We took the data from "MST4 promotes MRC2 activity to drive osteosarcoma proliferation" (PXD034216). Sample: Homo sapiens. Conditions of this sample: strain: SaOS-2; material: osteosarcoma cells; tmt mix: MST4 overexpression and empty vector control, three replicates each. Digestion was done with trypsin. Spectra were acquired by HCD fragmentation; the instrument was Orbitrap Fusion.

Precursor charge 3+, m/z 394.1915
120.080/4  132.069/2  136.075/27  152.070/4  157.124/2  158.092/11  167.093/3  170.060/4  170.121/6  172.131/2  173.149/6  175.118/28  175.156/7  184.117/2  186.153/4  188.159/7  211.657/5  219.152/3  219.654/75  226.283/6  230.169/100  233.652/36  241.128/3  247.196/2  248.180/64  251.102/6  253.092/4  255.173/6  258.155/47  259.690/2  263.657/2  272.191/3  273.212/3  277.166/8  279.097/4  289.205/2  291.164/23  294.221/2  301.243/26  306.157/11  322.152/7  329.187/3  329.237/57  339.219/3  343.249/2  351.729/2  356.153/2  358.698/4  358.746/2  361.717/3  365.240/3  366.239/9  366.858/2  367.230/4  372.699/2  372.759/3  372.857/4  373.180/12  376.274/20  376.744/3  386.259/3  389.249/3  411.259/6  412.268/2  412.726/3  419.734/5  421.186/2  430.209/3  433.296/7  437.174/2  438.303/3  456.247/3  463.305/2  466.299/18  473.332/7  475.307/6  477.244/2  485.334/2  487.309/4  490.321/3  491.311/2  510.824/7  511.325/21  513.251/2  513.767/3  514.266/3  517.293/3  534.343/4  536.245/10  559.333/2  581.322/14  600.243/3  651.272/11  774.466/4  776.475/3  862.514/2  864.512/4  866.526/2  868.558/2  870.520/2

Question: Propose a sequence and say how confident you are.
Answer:
  (tmt)-VHDYDM(ox)R (99%)

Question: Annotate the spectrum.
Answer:
ion	m/z
y1	175.118
y2	322.152
y4	600.243
b1	329.237
b2	466.299
b2(2+)	233.652
b3	581.322
b3(2+)	291.164
b4(2+)	372.699
b5(2+)	430.209
y1-NH3	158.092
y2-CH4SO	258.155
y3-CH4SO	373.180
y4-CH4SO	536.245
y5-CH4SO	651.272
a1	301.243
a2	438.303
precursor-CH4SO(3+)	372.857
immonium Y	136.075
whole tag	230.169

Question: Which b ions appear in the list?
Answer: b1, b2, b3, b4 and b5.

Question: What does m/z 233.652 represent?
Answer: That's b2(2+) at m/z 233.652, in other words the first 2 residues (VH), charge 2+.

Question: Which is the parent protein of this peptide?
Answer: YTH domain-containing protein 1 (YTHDC1, Q96MU7), residues 653 to 659.

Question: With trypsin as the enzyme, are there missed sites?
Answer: No.